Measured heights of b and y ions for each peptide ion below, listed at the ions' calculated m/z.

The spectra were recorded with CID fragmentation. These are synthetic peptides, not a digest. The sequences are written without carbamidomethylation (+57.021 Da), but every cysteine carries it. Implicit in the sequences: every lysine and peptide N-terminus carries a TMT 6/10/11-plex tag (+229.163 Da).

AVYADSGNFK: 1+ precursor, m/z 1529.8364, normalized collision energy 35
1229.636|25 [y9]
1154.568|34 [b9]
1130.568|39 [y8]
1007.500|29 [b8]
967.505|18 [y7]
896.468|19 [y6]
893.457|6 [b7]
836.435|7 [b6]
781.441|100 [y5]
749.403|53 [b5]
694.409|11 [y4]
637.387|5 [y3]
634.376|8 [b4]
563.339|8 [b3]
523.344|9 [y2]

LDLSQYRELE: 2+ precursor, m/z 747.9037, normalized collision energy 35
1234.663|1 [b8]
1152.553|29 [y9]
1037.526|99 [y8]
949.519|17 [b6]
924.442|23 [y7]
837.410|6 [y6]
786.456|38 [b5]
709.352|11 [y5]
674.377|39 [b9 2+]
658.397|16 [b4]
617.835|43 [b8 2+]
571.365|17 [b3]
553.314|28 [b7 2+]
546.288|6 [y4]
458.281|100 [b2]
343.254|15 [b1]
261.145|2 [y2]

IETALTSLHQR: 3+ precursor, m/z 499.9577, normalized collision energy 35
1058.630|2 [b8]
945.545|8 [b7]
858.513|8 [b6]
854.484|7 [y7]
757.466|44 [b5]
741.400|64 [y6]
662.377|25 [b10 2+]
644.382|100 [b4]
640.353|67 [y5]
598.348|26 [b9 2+]
578.309|6 [y10 2+]
573.345|15 [b3]
553.320|36 [y4]
513.788|3 [y9 2+]
472.297|25 [b2]
463.264|5 [y8 2+]
440.236|90 [y3]
427.746|23 [y7 2+]
371.204|42 [y6 2+]
343.254|4 [b1]
320.680|16 [y5 2+]
303.178|26 [y2]
277.164|6 [y4 2+]
220.622|16 [y3 2+]
175.119|8 [y1]

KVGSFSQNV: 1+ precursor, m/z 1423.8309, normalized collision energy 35
1306.752|100 [b8]
1192.709|67 [b7]
1064.651|30 [b6]
977.618|46 [b5]
837.410|3 [y8]
830.550|24 [b4]
743.518|17 [b3]
686.497|41 [b2]
587.428|75 [b1]

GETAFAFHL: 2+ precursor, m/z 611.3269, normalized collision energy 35
953.493|100 [b7]
806.420|43 [y7]
735.387|13 [b5]
634.335|2 [y5]
588.319|9 [b4]
545.780|92 [b8 2+]
517.282|1 [b3]
487.266|4 [y4]
416.229|9 [y3]
403.713|5 [y7 2+]
269.161|20 [y2]

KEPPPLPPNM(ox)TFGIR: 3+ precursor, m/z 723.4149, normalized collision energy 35
1452.767|17 [y13]
1258.661|6 [y11]
1120.713|56 [b6]
1048.524|56 [y9]
997.563|6 [b14 2+]
951.472|11 [y8]
716.471|28 [b2]
678.361|11 [y12 2+]
657.913|6 [b8 2+]
609.387|11 [b7 2+]
587.428|17 [b1]
560.860|100 [b6 2+]
524.766|89 [y9 2+]
504.318|22 [b5 2+]
492.293|44 [y4]
476.239|6 [y8 2+]
455.792|39 [b4 2+]
407.265|22 [b3 2+]
358.739|61 [b2 2+]
345.224|22 [y3]

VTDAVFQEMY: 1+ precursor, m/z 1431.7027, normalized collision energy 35
1250.629|85 [b9]
1119.588|100 [b8]
1103.471|1 [y9]
990.546|47 [b7]
862.487|38 [b6]
715.419|53 [b5]
616.350|27 [b4]
545.313|46 [b3]
430.286|2 [b2]

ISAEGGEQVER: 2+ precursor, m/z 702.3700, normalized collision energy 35
1229.621|43 [b10]
1100.578|16 [b9]
1061.486|100 [y10]
1001.510|27 [b8]
974.454|21 [y9]
903.417|12 [y8]
873.452|42 [b7]
774.374|58 [y7]
744.409|12 [b6]
717.353|4 [y6]
687.387|18 [b5]
660.331|2 [y5]
630.366|55 [b4]
531.289|34 [y4]
501.323|18 [b3]
430.286|17 [b2]
403.230|3 [y3]
343.254|34 [b1]
304.162|1 [y2]

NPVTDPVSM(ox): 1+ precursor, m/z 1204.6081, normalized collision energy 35
1039.562|11 [b8]
952.530|16 [b7]
861.402|11 [y8]
853.462|1 [b6]
756.409|100 [b5]
641.382|7 [b4]
540.334|7 [b3]
449.206|2 [y4]
441.266|2 [b2]
344.213|3 [b1]

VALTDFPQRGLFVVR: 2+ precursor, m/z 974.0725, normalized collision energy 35
1773.026|15 [b14]
1673.958|3 [b13]
1618.906|3 [y14]
1574.889|1 [b12]
1434.785|1 [y12]
1427.821|2 [b11]
1333.738|3 [y11]
1257.715|5 [b9]
1218.711|75 [y10]
1101.614|3 [b8]
1071.642|4 [y9]
887.017|25 [b14 2+]
876.503|8 [b6]
846.531|7 [y7]
837.482|12 [b13 2+]
809.957|5 [y14 2+]
787.948|6 [b12 2+]
774.438|3 [y13 2+]
729.434|100 [b5]
717.896|3 [y12 2+]
714.414|5 [b11 2+]
690.430|11 [y6]
667.372|4 [y11 2+]
657.872|4 [b10 2+]
633.408|2 [y5]
629.361|2 [b9 2+]
614.407|6 [b4]
609.859|45 [y10 2+]
536.325|1 [y9 2+]
520.324|1 [y4]
513.360|8 [b3]
400.276|6 [b2]
329.239|6 [b1]

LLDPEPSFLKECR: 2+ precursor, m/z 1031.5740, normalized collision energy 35
1888.029|2 [b12]
1727.998|4 [b11]
1719.894|3 [y12]
1606.810|5 [y11]
1598.956|2 [b10]
1491.783|100 [y10]
1394.730|2 [y9]
1265.687|18 [y8]
1241.698|1 [b9]
1081.603|2 [y6]
981.545|5 [b7]
944.518|1 [b12 2+]
934.534|2 [y5]
860.451|3 [y12 2+]
821.450|2 [y4]
803.908|4 [y11 2+]
799.982|3 [b10 2+]
797.461|10 [b5]
746.395|94 [y10 2+]
633.347|16 [y8 2+]
584.821|1 [y7 2+]
571.365|91 [b3]
464.192|1 [y3]
456.338|8 [b2]
343.254|7 [b1]
335.150|2 [y2]

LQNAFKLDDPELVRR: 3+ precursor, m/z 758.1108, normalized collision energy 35
1503.857|17 [b9]
1388.830|7 [b8]
1049.607|34 [b14 2+]
971.556|5 [b13 2+]
965.539|2 [y14 2+]
922.022|3 [b12 2+]
884.495|13 [y7]
865.480|9 [b11 2+]
803.461|2 [b5]
769.468|58 [y6]
735.435|3 [y10 2+]
694.919|100 [b8 2+]
672.415|1 [y5]
656.393|5 [b4]
637.405|9 [b7 2+]
585.356|4 [b3]
580.863|9 [b6 2+]
543.373|5 [y4]
471.313|4 [b2]
442.751|9 [y7 2+]
385.238|44 [y6 2+]
343.254|5 [b1]
272.190|1 [y4 2+]

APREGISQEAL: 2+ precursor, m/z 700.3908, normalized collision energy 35
1197.642|4 [b9]
1099.574|36 [y10]
1068.600|4 [b8]
940.541|2 [b7]
853.509|6 [b6]
740.425|2 [b5]
683.404|6 [b4]
634.843|66 [b10 2+]
599.325|100 [b9 2+]
554.361|3 [b3]
550.291|1 [y10 2+]
534.804|15 [b8 2+]
470.774|4 [b7 2+]
427.258|3 [b6 2+]
398.260|1 [b2]
370.716|2 [b5 2+]
301.207|11 [b1]